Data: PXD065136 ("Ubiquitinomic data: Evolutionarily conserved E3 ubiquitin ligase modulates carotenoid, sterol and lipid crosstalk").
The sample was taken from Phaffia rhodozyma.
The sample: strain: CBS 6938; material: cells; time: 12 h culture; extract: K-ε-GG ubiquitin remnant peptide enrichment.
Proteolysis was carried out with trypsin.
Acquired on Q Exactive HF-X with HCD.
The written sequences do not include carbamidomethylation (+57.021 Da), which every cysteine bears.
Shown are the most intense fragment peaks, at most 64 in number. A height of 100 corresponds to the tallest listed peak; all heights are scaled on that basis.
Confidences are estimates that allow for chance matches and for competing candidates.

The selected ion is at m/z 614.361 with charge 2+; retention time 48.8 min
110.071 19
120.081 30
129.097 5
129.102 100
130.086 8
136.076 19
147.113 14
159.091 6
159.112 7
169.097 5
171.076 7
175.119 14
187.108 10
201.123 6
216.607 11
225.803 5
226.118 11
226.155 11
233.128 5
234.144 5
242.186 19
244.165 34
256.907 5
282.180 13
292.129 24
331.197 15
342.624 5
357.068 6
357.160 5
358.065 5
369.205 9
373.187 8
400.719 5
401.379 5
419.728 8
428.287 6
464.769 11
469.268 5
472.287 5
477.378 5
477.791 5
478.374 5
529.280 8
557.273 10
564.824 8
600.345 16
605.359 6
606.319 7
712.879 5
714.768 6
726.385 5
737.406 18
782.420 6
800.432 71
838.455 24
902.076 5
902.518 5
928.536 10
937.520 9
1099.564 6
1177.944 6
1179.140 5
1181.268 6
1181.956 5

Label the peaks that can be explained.
y1-H2O 129.102 | y7 800.432 | y2 244.165 | y3 331.197 | y1 147.113 | b3-H2O 282.180 | y2-H2O 226.155 | y8++ 464.769 | y8 928.536 | b2 187.108 | int. PQMLS 557.273 | y10++ 564.824 | y1-NH3 130.086 | a2 159.112 | y7-H2O 782.420 | b4 428.287 | precursor-H2O++ 605.359 | int. PQM 357.160 | b2-H2O 169.097 | y7++ 400.719

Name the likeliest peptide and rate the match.
VSLKPQMLSPK (prob. 99%)

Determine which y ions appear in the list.
y1, y2, y3, y7, y8 and y10.

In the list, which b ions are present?
b2 and b4.